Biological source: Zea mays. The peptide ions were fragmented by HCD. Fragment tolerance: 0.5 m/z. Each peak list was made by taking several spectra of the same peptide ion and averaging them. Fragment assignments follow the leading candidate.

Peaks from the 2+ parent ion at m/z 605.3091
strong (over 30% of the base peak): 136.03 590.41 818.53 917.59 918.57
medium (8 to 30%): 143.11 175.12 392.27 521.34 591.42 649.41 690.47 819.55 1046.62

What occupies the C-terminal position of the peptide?
Arginine [R].

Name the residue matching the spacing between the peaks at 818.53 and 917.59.
The match is valine (V): gap 99.06, residue mass 99.07.

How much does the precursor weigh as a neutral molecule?
1208.604 Da, found by subtracting 1.00728 from the m/z and multiplying the difference by 2.

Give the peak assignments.
175.12 y1 +R, 590.41 y6, 818.53 y8 +EV, 917.59 y9 +V, 1046.62 y10 +E, 392.27 b3 +YEV, 521.34 b4 +E, 591.42 y6 13C, 819.55 y8 13C, 918.57 y9 13C

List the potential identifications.
YEVEVTVGSAR
Confidence: 99%

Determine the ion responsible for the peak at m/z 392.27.
m/z 392.27, ion b3, the first 3 residues (YEV), charge 1+.